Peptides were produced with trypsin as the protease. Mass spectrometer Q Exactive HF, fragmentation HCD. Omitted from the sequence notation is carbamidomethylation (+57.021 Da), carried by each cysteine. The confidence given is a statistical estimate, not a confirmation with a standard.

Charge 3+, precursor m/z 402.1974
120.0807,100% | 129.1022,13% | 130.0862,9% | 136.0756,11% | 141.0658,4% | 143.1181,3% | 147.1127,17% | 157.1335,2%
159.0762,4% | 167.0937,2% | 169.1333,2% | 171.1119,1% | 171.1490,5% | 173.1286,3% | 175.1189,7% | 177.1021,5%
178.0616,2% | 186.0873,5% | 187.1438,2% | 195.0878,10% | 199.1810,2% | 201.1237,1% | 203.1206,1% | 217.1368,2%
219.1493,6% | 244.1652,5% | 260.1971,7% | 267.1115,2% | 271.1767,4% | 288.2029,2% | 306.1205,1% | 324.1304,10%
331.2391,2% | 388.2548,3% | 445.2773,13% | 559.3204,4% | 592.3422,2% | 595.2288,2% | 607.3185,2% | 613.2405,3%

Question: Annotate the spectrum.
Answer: 147.1127 -> y1 | 260.1971 -> y2 | 388.2548 -> y4 | 445.2773 -> y5 | 592.3422 -> y6 | 195.0878 -> b2 | 324.1304 -> b3 | 613.2405 -> b6 | 129.1022 -> y1-H2O | 130.0862 -> y1-NH3 | 306.1205 -> b3-H2O | 595.2288 -> b6-H2O | 167.0937 -> a2 | 141.0658 -> int. TG-H2O | 159.0762 -> int. TG | 186.0873 -> int. GGA | 120.0807 -> imm. F

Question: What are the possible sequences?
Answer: GHEMTGFGGAIK (99%)

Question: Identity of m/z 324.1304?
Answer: The peak at m/z 324.1304 is the ion b3, which here means the first 3 residues (GHE), charge 1+.

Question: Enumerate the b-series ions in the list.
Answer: b2, b3 and b6.